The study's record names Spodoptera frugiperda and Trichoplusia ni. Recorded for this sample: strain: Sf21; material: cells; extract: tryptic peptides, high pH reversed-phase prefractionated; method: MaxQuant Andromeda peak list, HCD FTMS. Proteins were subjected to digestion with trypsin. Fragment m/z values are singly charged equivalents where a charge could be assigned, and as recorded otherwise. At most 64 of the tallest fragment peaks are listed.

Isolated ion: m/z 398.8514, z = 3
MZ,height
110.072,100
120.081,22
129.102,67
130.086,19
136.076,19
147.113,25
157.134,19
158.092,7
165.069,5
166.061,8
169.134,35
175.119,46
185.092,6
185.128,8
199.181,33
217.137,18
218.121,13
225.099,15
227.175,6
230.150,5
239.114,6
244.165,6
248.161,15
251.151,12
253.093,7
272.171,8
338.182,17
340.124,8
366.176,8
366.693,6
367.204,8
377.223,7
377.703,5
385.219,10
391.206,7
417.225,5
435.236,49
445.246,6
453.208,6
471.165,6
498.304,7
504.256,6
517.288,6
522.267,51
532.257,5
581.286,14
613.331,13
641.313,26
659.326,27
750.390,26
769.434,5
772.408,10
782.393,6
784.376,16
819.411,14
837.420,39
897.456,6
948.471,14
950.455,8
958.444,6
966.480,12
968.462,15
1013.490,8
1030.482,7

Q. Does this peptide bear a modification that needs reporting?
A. Yes, modified as follows: oxidation on M1 and oxidation on M3.

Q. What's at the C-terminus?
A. R, that is, arginine.

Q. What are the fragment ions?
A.
110.07 → Imm-H
136.08 → Imm-Y
158.09 → y1-NH3+
175.12 → y1+
218.12 → y3++
338.18 → y2+
377.70 → y6-H2O++
417.23 → y3-H2O+
435.24 → y3+
504.26 → y4-H2O+
522.27 → y4+
641.31 → y5-H2O+
659.33 → y5+
772.41 → y6+
1030.48 → y8-NH3+

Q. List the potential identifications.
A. M[Oxidation]QM[Oxidation]LHSPYR [0.99]

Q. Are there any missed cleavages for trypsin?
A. Count: 0.

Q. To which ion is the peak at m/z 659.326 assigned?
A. m/z 659.326 corresponds to y5+, i.e. the last 5 residues (HSPYR), charge 1+.

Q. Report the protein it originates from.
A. Mitoferrin isoform X1 (LOC118270814, A0A9R0D6W0, Spodoptera frugiperda), residues 136 to 144 (not unique: other genes encoding it, 2).

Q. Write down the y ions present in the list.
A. y1, y2, y3, y4, y5 and y6.